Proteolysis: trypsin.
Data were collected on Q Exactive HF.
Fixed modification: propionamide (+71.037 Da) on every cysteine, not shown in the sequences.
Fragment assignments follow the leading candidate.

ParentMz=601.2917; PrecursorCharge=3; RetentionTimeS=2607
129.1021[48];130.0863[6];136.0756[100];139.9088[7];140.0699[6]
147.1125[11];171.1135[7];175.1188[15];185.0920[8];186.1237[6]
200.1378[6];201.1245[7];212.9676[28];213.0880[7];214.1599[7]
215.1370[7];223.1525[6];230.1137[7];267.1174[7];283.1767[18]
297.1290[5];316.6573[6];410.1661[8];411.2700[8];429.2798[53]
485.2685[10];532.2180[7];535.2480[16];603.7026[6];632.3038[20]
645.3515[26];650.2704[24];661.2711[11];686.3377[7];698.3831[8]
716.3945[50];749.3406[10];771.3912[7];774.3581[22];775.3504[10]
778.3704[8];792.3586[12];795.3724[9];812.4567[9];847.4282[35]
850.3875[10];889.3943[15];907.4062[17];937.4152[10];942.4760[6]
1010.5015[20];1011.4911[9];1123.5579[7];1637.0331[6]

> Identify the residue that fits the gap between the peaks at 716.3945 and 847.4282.
The step is 131.0337; methionine (M) has residue mass 131.0405 and matches it.

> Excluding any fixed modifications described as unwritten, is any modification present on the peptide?
No.

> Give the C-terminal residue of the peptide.
Lysine, written K.

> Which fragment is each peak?
imm. Y at 136.08 | y4 at 429.28 | y7 at 716.39 | y1-H2O at 129.10 | y8 at 847.43 | y6 at 645.35 | b6-H2O at 774.36 | y9 at 1010.50 | int. PGK at 283.18 | b6 at 792.36 | y1 at 147.11 | b5-H2O at 661.27 | b6-NH3 at 775.35 | b7-H2O at 937.42 | y13-NH3^2+ at 778.37 | y4-H2O at 411.27 | y7-H2O at 698.38 | b4 at 532.22 | b2-NH3 at 213.09 | b2 at 230.11 | y1-NH3 at 130.09 | int. GK at 186.12

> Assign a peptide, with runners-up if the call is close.
1. QTQCFLYMASEPGKK 0.99

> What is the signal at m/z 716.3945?
The ion y7 gives the peak at m/z 716.3945; it corresponds to the last 7 residues (ASEPGKK), charge 1+.